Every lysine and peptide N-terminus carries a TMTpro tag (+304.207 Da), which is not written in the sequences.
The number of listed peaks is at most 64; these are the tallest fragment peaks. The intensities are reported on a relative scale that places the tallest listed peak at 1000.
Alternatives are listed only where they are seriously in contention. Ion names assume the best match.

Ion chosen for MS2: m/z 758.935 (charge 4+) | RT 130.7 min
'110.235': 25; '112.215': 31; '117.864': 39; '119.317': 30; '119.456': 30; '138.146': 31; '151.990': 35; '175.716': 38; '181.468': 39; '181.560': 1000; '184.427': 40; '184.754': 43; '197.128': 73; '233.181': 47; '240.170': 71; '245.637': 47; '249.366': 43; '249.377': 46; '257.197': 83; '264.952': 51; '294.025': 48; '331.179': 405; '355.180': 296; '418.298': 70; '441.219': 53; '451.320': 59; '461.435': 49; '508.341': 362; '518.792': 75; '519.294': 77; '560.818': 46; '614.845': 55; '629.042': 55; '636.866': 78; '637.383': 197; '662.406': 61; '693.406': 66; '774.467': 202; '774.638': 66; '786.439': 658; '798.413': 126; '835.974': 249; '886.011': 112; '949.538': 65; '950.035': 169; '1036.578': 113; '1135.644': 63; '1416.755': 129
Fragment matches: y1 = 451.320, y2 = 508.341, y7 = 1036.578, y7++ = 518.792, y8 = 1135.644, y12++ = 798.413, b6++ = 662.406, b9++ = 835.974, y7++ M+1 = 519.294
Plausible peptides:
1. DWSKVVLAYEPVWAIGTGK at M+1 0.65

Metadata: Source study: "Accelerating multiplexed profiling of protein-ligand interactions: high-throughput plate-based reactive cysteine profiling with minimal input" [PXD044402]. The origin of the sample is Homo sapiens. The study develops a plate-based, low-input, 18-plex TMT reactive cysteine profiling platform and uses it to screen electrophile libraries and covalent drugs for cysteine engagement in native human cell proteomes. Compound-treated lysates are labelled with a desthiobiotin iodoacetamide probe, multiplexed with TMT, enriched on streptavidin and analysed by LC-MS/MS. HEK293T lysate (10–20 µg) treated with compounds (50 µM, 1 h), DBIA probe labelling, SP3 one-pot digestion (Lys-C/trypsin), TMT 18-plex labelling, streptavidin enrichment of probe-labelled cysteine peptides, fractionation, Orbitrap Eclipse LC-MS/MS. Experimental condition: strain: HEK293T; material: cell lysate; extract: DBIA-labelled cysteine peptides, streptavidin enrichment. Proteins were proteolysed with trypsin. Instrument used: Orbitrap Eclipse. Fragmentation used: HCD.